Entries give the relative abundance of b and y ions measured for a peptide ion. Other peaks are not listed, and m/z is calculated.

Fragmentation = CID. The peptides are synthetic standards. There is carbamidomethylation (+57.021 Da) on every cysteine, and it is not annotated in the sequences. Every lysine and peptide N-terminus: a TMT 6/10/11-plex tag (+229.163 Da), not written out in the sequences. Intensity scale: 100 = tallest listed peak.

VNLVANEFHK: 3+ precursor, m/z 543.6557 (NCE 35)
188.642: 1 = y1++; 257.171: 40 = y2++; 329.239: 5 = b1; 330.705: 34 = y3++;
376.276: 75 = y1; 395.226: 4 = y4++; 443.282: 10 = b2; 452.248: 15 = y5++;
487.766: 13 = y6++; 513.335: 100 = y2; 556.366: 33 = b3; 593.843: 1 = y8++;
627.346: 27 = b9++; 650.864: 5 = y9++; 655.434: 48 = b4; 660.403: 33 = y3;
726.471: 34 = b5; 789.446: 5 = y4; 840.514: 17 = b6; 903.489: 4 = y5;
969.557: 35 = b7; 974.526: 3 = y6; 1116.625: 19 = b8

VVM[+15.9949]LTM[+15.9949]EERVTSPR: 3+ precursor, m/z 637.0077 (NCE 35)
358.214: 33 = y6++; 422.735: 100 = y7++; 844.464: 33 = y7; 867.952: 33 = b13++

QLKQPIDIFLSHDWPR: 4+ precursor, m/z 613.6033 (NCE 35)
272.172: 4 = y2; 355.672: 11 = y5++; 358.229: 2 = b1; 399.188: 6 = y6++;
414.789: 10 = b3++; 455.730: 4 = y7++; 458.251: 28 = y3; 471.313: 1 = b2;
478.818: 25 = b4++; 527.345: 1 = b5++; 529.264: 6 = y8++; 573.278: 14 = y4;
583.887: 9 = b6++; 585.806: 10 = y9++; 627.045: 3 = b12+++; 641.400: 100 = b7++;
643.320: 2 = y10++; 665.387: 16 = b13+++; 697.942: 59 = b8++; 698.728: 18 = y15+++;
710.337: 17 = y5; 727.414: 3 = b14+++; 748.388: 2 = y12++; 759.765: 4 = b15+++;
771.476: 62 = b9++; 797.369: 28 = y6; 828.571: 18 = b3; 871.534: 13 = b11++;
910.453: 11 = y7; 956.629: 1 = b4; 1057.521: 4 = y8; 1285.632: 1 = y10

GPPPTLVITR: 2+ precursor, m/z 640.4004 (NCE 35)
276.167: 3 = y2; 287.192: 48 = b1; 384.244: 10 = b2; 389.251: 6 = y3;
400.255: 4 = y7++; 448.782: 26 = y8++; 481.297: 1 = b3; 488.319: 7 = y4;
497.308: 19 = y9++; 601.403: 7 = y5; 679.398: 19 = b5; 702.451: 4 = y6;
792.482: 46 = b6; 799.504: 22 = y7; 891.550: 49 = b7; 896.556: 34 = y8;
993.609: 100 = y9; 1004.634: 26 = b8; 1105.682: 20 = b9

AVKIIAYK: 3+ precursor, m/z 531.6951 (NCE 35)
301.207: 7 = b1; 376.276: 22 = y1; 379.270: 33 = b3++; 400.276: 5 = b2;
435.812: 48 = b4++; 492.355: 100 = b5++; 539.339: 20 = y2; 597.405: 15 = y6++;
609.405: 8 = b7++; 610.376: 51 = y3; 646.939: 13 = y7++; 723.460: 20 = y4;
836.544: 6 = y5; 983.702: 2 = b5; 1054.739: 2 = b6

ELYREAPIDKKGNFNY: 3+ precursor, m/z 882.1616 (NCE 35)
359.213: 6 = b1; 396.234: 3 = b4++; 460.756: 3 = b5++; 472.297: 4 = b2;
496.274: 5 = b6++; 544.801: 4 = b7++; 601.343: 3 = b8++; 635.360: 3 = b3;
658.856: 100 = b9++; 664.890: 52 = y7++; 722.403: 4 = y8++; 791.461: 16 = b4;
827.472: 48 = y10++; 837.485: 7 = b10++; 862.990: 9 = y11++; 920.504: 5 = b5;
927.512: 4 = y12++; 971.515: 5 = y6; 991.541: 4 = b6; 1016.114: 6 = b11++;
1044.625: 1 = b12++; 1087.094: 5 = y14++; 1101.646: 2 = b13++; 1143.636: 8 = y15++;
1175.180: 1 = b14++; 1201.678: 1 = b8; 1232.202: 2 = b15++; 1316.705: 31 = b9;
1328.773: 34 = y7; 1443.800: 1 = y8; 1724.974: 2 = y11